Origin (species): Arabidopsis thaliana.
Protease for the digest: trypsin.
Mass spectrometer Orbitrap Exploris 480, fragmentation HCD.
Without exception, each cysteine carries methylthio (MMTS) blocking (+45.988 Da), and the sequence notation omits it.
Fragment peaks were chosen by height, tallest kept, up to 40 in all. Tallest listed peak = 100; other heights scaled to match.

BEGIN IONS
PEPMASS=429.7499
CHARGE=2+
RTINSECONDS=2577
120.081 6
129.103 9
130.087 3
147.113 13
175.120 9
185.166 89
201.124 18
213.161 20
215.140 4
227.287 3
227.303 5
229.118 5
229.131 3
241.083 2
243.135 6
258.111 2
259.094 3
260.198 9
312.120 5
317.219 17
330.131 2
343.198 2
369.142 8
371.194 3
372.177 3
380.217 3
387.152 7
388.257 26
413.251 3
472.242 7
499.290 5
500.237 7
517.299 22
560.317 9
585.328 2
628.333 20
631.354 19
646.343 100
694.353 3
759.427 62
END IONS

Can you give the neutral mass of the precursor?
Evaluating 2 × (m/z − 1.00728) gives 857.485 Da.

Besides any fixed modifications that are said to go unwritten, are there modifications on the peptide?
Modifications to report: none.

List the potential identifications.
{"VLEEAGLK": "secure, 99%"}

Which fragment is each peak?
646.343 = y(6) | 185.166 = a(2) | 759.427 = y(7) | 388.257 = y(4) | 517.299 = y(5) | 213.161 = b(2) | 628.333 = y(6)-18 | 317.219 = y(3) | 147.113 = y(1) | 129.103 = y(1)-18 | 260.198 = y(2) | 387.152 = EEAG internal | 243.135 = LE internal | 312.120 = EEA-18 internal | 499.290 = y(5)-18 | 215.140 = LE-28 internal | 259.094 = EE internal | 130.087 = y(1)-17 | 380.217 = y(7)^2 | 371.194 = EAGL internal | 372.177 = LEE internal | 330.131 = EEA internal | 241.083 = EE-18 internal | 258.111 = EAG internal

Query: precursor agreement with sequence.
The calculated value is m/z 429.7502, and the resulting error is -0.7 ppm.

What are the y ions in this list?
y1, y2, y3, y4, y5, y6 and y7.

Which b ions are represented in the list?
b2.